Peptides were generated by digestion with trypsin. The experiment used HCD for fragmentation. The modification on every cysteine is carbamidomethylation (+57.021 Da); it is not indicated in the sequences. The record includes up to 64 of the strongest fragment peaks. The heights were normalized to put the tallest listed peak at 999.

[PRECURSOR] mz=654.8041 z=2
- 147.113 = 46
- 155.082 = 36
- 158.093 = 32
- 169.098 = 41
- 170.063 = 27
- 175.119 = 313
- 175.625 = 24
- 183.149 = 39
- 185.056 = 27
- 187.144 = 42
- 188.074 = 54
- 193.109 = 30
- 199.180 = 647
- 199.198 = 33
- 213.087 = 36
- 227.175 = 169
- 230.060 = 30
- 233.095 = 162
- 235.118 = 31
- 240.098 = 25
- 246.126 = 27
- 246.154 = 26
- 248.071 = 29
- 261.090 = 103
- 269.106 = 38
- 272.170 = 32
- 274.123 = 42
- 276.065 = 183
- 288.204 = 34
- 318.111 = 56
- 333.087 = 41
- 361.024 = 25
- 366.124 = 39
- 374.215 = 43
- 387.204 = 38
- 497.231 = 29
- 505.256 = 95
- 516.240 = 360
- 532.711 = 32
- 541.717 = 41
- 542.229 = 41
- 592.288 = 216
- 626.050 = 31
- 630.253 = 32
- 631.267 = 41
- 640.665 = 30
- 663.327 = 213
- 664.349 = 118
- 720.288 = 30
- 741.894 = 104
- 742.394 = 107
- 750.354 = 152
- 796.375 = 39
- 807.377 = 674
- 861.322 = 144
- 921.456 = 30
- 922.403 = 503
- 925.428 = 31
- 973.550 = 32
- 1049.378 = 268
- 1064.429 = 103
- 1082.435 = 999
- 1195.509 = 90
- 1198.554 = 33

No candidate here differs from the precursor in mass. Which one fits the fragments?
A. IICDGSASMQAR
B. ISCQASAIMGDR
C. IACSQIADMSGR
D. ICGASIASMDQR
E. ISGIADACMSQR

A, namely IICDGSASMQAR. Counting the matched b and y ions gives 14 for A, 2 for B, 2 for C, 3 for D and 2 for E.

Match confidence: near certain
Peak annotations:
1082.435  y(10)
807.377  y(8)
199.180  a(2)
922.403  y(9)
175.119  y(1)
592.288  y(5)
663.327  y(6)
276.065  internal CD
227.175  b(2)
750.354  y(7)
1064.429  y(10)-H2O
505.256  y(4)
1195.509  y(11)
374.215  y(3)
274.123  internal IC
333.087  internal CDG
541.717  y(10)^2+
387.204  b(3)
158.093  y(1)-NH3
532.711  y(10)-H2O^2+
248.071  internal CD-CO
246.126  internal IC-CO
246.154  y(2)